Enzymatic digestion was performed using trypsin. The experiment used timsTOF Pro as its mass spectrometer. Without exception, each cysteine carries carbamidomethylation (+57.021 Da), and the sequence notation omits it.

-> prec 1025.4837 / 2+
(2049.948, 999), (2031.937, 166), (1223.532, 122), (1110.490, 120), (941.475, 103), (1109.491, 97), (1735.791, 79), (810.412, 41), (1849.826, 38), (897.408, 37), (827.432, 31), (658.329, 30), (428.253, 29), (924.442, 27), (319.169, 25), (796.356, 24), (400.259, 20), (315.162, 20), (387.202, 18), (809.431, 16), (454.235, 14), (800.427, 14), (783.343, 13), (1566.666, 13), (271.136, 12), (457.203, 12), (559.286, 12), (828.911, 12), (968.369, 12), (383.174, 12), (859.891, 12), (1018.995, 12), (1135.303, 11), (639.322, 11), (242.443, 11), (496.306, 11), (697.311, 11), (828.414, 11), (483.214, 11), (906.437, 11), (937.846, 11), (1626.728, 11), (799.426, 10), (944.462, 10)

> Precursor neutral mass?
The calculation (m/z − 1.00728) × 2 returns 2048.953 Da.

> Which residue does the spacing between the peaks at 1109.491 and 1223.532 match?
The residue mass of asparagine (N) is 114.043, which matches the gap of 114.041.

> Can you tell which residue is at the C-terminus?
Arginine (R)

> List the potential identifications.
VTNIGGDGLNPN[Deamidated]TDFSQGSR (prob. 95%)

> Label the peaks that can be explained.
* 315.16 = b3
* 319.17 = y3
* 400.26 = a4
* 428.25 = b4
* 639.32 = b7-H2O
* 697.31 = y13(2+)
* 783.34 = y15(2+)
* 796.36 = y7
* 809.43 = b9-H2O
* 810.41 = b9-NH3
* 827.43 = b9
* 859.89 = y17-NH3(2+)
* 897.41 = y8
* 924.44 = b10-NH3
* 941.48 = b10
* 1109.49 = y10
* 1110.49 = y10+i
* 1223.53 = y11
* 1735.79 = y17
* 1849.83 = y18
* 2049.95 = precursor

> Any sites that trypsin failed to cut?
The peptide contains none.

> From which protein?
TonB-dependent outer membrane receptor ChvT (chvT, A0A0H3CCA6), residues 345 to 364.